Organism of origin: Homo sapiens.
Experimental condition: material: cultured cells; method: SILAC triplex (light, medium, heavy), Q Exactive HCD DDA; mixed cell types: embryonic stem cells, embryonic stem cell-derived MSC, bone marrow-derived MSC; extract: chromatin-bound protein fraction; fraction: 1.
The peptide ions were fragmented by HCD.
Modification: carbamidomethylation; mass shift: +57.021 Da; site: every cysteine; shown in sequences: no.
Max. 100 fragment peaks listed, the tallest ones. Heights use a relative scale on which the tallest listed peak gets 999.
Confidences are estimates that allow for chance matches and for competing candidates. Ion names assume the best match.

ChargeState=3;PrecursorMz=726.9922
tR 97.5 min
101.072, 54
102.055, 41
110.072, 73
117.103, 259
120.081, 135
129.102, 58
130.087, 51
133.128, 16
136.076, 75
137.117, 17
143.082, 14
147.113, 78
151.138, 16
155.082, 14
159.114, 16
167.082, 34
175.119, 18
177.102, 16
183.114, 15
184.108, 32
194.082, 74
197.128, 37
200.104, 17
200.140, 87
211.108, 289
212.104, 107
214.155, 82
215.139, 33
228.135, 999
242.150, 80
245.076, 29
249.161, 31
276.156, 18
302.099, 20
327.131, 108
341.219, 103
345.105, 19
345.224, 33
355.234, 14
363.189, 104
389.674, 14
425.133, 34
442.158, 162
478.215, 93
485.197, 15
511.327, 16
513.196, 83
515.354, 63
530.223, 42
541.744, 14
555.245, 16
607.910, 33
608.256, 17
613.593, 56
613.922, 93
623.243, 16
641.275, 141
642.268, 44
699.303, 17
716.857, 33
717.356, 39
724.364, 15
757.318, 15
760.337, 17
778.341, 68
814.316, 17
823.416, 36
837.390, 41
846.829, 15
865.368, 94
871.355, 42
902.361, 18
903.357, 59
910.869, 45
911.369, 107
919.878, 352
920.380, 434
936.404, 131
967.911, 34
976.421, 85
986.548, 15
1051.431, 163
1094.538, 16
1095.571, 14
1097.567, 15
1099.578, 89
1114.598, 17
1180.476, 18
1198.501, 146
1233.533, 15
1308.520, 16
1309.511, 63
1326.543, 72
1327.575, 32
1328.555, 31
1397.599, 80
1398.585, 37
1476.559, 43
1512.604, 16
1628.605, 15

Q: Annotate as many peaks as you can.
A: 228.135: b2+, 920.380: y16++ iso1, 919.878: y16++, 211.108: b2-NH3+, 1051.431: y9+, 442.158: int(PNDD), 1198.501: y10+, 641.275: y5+, 120.081: F immonium, 936.404: y8+, 327.131: int(PND), 212.104: int(PN), 911.369: y16-NH3++, 363.189: y3+, 341.219: b3+, 865.368: y7+, 478.215: y4+, 200.140: a2+, 976.421: y17++, 513.196: int(PNDDA), 214.155: int(QL-CO), 242.150: int(QL), 1397.599: y12+, 147.113: y1+, 136.076: Y immonium, 110.072: H immonium, 778.341: y6+, 129.102: y1-H2O+, 101.072: Q immonium, 130.087: y1-NH3+, 910.869: y16-H2O++, 871.355: y15++, 102.055: E immonium, 967.911: y17-NH3++, 184.108: int(PN-CO), 302.099: int(DDA), 345.105: int(NDD), 276.156: y2+, 200.104: int(AQ), 699.303: y12++, 389.674: y6++

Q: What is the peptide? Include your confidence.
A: VQLPNDDAQFDASHYDSEK - 99%